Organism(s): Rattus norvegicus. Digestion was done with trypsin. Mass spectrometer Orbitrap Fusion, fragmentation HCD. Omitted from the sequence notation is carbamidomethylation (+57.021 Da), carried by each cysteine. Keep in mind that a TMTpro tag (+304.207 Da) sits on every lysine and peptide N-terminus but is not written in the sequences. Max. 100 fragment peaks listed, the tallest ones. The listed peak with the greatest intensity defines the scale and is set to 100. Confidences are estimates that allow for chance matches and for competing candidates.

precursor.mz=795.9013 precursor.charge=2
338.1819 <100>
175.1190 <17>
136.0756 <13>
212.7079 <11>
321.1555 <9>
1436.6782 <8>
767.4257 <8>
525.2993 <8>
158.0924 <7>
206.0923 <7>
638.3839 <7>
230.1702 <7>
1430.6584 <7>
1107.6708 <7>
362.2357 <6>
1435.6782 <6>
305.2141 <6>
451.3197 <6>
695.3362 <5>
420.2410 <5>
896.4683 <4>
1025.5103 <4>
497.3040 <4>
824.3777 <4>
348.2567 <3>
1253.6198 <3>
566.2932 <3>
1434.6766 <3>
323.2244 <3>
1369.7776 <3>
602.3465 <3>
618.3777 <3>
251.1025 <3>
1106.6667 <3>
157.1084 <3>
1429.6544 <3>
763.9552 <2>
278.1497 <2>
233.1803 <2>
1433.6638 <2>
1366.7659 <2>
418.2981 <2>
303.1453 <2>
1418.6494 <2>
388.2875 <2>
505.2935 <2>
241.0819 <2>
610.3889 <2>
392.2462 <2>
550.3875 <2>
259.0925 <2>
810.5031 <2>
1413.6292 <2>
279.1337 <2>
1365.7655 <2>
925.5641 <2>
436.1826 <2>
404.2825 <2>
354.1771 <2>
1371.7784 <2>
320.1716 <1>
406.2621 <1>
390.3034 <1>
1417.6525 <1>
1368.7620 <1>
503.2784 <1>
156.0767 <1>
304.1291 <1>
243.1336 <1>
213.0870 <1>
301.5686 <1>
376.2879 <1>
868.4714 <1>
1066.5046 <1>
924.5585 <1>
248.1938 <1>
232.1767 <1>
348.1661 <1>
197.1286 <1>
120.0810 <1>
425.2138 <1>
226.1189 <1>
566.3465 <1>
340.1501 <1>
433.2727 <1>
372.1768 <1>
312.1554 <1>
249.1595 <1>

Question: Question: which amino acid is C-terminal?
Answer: R, arginine.

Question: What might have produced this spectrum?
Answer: GYLEEELDYR
Posterior probability: 99%
Not ruled out: none

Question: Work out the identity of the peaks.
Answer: 338.1819 -> y2 | 175.1190 -> y1 | 136.0756 -> immonium Y | 321.1555 -> y2-NH3 | 767.4257 -> b4 | 525.2993 -> b2 | 158.0924 -> y1-NH3 | 638.3839 -> b3 | 362.2357 -> b1 | 305.2141 -> cleaved tag | 695.3362 -> y5 | 896.4683 -> b5 | 1025.5103 -> b6 | 497.3040 -> a2 | 824.3777 -> y6 | 1253.6198 -> b8 | 566.2932 -> y4 | 157.1084 -> y1-H2O | 241.0819 -> int(EE-H2O) | 610.3889 -> a3 | 259.0925 -> int(EE) | 436.1826 -> y3-NH3 | 320.1716 -> y2-H2O | 243.1336 -> int(LE) | 868.4714 -> a5 | 1066.5046 -> y8 | 372.1768 -> int(LEE)

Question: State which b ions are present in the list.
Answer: b1, b2, b3, b4, b5, b6 and b8.